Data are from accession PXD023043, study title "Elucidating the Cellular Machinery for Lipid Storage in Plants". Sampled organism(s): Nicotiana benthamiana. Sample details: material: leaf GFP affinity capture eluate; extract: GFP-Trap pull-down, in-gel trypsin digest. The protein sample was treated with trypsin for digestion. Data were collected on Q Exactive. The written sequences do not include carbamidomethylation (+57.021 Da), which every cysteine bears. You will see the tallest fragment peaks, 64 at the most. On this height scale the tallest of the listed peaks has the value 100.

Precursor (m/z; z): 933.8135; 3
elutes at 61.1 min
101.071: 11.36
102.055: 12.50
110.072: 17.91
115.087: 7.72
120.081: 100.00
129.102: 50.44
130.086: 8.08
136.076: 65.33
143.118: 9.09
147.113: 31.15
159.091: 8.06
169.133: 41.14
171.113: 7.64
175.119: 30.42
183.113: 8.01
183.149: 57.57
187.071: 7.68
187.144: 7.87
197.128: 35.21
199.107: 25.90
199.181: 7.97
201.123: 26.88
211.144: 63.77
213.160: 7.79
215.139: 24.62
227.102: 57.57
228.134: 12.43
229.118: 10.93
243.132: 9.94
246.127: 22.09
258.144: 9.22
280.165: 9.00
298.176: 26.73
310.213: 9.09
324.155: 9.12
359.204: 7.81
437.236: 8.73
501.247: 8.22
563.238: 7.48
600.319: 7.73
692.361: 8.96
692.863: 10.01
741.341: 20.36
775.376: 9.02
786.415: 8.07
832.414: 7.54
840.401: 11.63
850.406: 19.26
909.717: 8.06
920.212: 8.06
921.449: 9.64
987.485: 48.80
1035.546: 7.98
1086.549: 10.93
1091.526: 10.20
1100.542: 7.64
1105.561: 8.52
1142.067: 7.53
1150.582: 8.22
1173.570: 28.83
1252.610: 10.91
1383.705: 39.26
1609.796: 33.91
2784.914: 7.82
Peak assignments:
* 147.113 = y1 +K
* 741.341 = y7
* 840.401 = y8 +V
* 987.485 = y9 +F
* 1086.549 = y10 +V
* 1173.570 = y11 +S
* 1383.705 = y13 +PL
* 692.361 = y13(2+)
* 1609.796 = y15 +PE
* 1100.542 = y21(2+)
* 501.247 = b4
* 600.319 = b5 +V
* 850.406 = b7 +SY
* 921.449 = b8 +A
* 129.102 = y1-18
* 130.086 = y1-17
* 832.414 = b7-18
* 246.127 = a2
* 280.165 = int PLS-18
* 298.176 = int PLS
* 324.155 = int PEP
* 437.236 = int PEPL
* 101.071 = immonium Q
* 102.055 = immonium E
* 120.081 = immonium F
* 136.076 = immonium Y
* 692.863 = y13(2+) isotope
Interpretation: CIVQVSYAIGVPEPLSVFVDTYGTGK
Conf.: 0.90
Mods: only the fixed ones | Chemical formula: C128H199N29O39S | Monoisotopic mass: 2798.4201 Da | Error: -0.5 ppm | Share of listed intensity explained: 51% | Neutral mass: 2798.419 Da